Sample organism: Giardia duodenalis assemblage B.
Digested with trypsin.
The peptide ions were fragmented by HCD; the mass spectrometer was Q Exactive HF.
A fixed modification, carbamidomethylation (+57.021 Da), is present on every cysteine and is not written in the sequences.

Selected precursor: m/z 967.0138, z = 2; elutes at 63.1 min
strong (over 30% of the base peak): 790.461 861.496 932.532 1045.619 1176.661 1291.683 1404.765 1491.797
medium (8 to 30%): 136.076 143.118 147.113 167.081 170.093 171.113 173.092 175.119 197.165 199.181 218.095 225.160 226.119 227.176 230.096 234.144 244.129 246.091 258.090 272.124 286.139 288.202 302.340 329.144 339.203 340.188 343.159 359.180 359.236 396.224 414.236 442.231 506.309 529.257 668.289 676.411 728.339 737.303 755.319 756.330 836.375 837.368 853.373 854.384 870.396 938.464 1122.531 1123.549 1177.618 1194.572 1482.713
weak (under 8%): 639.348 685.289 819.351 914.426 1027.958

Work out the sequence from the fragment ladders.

With a charge of 2+, the precursor at m/z 967.0138 amounts to 1932.013 Da as a neutral molecule.

For the y series, read from the C-terminus and start from water plus a proton (19.018):
y1 175.119: +156.101 = R
y2 288.202: +113.083 = L/I
y3 359.236: +71.034 = A
y4 506.309: +147.073 = F
y6 676.411: +170.102 = maybe A + V, or G + L/I; order not shown
y7 790.461: +114.050 = N
y8 861.496: +71.035 = A
y9 932.532: +71.036 = A
y10 1045.619: +113.087 = L/I
y11 1176.661: +131.042 = M
y12 1291.683: +115.022 = D
y13 1404.765: +113.082 = L/I
y14 1491.797: +87.032 = S
Spacing between the final y ion and MH+: 441.22 = an unassigned stretch

b ladder, read from the N-terminal end, beginning with a proton (1.007):
b2 171.113: +170.106 = maybe A + V, or G + L/I; order not shown
b3 286.139: +115.026 = D
b4 343.159: +57.020 = G
b5 442.231: +99.072 = V
b6 529.257: +87.026 = S

So far the sequence reads <170.106>DGVSLDMLAAN<170.102>FALR, with masses in place of the unread parts. L = Leu or Ile.

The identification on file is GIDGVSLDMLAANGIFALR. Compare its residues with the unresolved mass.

- GI: calculated 170.106, observed 170.106
- GI: calculated 170.106, observed 170.102
Whole peptide: calculated 1932.014 Da, measured 1932.013.

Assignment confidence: very strong
Peak assignments: 175.119: y1 +R, 288.202: y2 +L, 359.236: y3 +A, 506.309: y4 +F, 676.411: y6 +GI, 790.461: y7 +N, 861.496: y8 +A, 932.532: y9 +A, 1045.619: y10 +L, 1176.661: y11 +M, 1291.683: y12 +D, 1404.765: y13 +L, 1491.797: y14 +S, 171.113: b2 +GI, 286.139: b3 +D, 343.159: b4 +G, 442.231: b5 +V, 529.257: b6 +S, 870.396: b9-H2O, 143.118: a2, 414.236: a5, 226.119: GVS-H2O internal, 244.129: GVS internal, 272.124: DGV internal